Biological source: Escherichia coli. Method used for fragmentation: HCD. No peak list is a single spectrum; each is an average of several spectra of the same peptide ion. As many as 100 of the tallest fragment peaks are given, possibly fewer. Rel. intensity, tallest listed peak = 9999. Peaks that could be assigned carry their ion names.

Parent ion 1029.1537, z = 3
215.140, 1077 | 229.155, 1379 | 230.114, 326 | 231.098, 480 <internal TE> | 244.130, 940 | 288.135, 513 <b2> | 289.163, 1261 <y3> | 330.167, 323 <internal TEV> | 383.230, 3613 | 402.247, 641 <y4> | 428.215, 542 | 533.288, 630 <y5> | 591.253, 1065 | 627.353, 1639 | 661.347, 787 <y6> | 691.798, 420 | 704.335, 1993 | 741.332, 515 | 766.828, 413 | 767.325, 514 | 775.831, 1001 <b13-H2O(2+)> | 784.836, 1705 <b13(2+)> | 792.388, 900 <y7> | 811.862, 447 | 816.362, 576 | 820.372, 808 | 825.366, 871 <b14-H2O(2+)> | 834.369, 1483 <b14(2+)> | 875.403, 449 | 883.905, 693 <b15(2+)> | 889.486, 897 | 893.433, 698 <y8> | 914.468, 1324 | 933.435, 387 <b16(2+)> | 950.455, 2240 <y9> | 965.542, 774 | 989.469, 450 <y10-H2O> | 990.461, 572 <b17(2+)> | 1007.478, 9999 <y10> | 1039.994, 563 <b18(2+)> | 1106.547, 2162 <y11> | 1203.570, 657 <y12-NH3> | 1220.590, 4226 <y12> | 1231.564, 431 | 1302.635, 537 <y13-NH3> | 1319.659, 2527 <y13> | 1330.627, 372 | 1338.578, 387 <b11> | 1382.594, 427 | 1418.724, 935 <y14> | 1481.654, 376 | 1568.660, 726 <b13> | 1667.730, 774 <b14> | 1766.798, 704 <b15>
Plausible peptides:
* WTDQSGQDRYTTEVVVNVGGTMQMLGGR - 0.99
Modifications: none
Chemical formula: C129H205N39O45S2
Bonds covered: 15 of 27
Protein match: Single-stranded DNA-binding protein (ssb, P0AGE0)
Protein positions: 89-116
Taxon: Escherichia coli